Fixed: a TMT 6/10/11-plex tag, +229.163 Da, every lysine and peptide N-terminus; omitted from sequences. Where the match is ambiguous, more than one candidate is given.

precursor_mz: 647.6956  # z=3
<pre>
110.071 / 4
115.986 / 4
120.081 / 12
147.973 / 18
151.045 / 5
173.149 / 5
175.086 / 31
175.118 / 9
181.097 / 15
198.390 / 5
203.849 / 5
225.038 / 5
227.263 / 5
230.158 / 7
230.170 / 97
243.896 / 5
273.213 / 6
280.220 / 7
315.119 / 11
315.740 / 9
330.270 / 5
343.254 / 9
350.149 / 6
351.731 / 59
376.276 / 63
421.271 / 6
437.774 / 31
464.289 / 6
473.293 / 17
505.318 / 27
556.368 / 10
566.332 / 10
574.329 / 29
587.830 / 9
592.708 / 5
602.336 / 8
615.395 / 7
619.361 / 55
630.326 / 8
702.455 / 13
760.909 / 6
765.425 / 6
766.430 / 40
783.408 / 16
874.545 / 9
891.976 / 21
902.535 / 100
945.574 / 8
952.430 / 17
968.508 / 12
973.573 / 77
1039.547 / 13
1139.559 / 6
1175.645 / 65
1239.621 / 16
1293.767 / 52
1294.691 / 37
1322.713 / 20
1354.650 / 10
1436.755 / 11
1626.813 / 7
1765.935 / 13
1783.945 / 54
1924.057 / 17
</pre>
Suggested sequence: KDAEAW(+15.99)FNEK [0.90]
PTMs: oxidation on W6
Intensity explained: 58%
Backbone bonds with an ion: 8 of 9
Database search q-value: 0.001
Measured neutral mass: 1940.065 Da
Residues whose order the peaks leave open: A3-E4
Ion assignments:
120.081: imm F
230.170: whole tag
350.149: internal-W(+15.99)F
351.731: b(2)^2
376.276: y(1)
505.318: y(2)
602.336: y(3)-NH3
619.361: y(3)
702.455: b(2)
766.430: y(4)
783.408: b(9)^2
874.545: a(4)
902.535: b(4)
945.574: a(5)
968.508: y(5)
973.573: b(5)
1039.547: y(6)
1175.645: b(6)
1239.621: y(8)
1322.713: b(7)
1354.650: y(9)
1436.755: b(8)

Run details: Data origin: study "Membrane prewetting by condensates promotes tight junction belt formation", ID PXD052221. Source species: Canis lupus familiaris. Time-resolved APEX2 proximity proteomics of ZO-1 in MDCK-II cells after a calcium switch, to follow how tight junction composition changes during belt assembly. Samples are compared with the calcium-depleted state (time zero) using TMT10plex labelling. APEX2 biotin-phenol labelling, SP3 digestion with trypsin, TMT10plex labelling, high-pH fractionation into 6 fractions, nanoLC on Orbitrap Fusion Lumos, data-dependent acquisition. The sample: strain: MDCK-II. Protease for the digest: trypsin. Instrument | Orbitrap Fusion Lumos.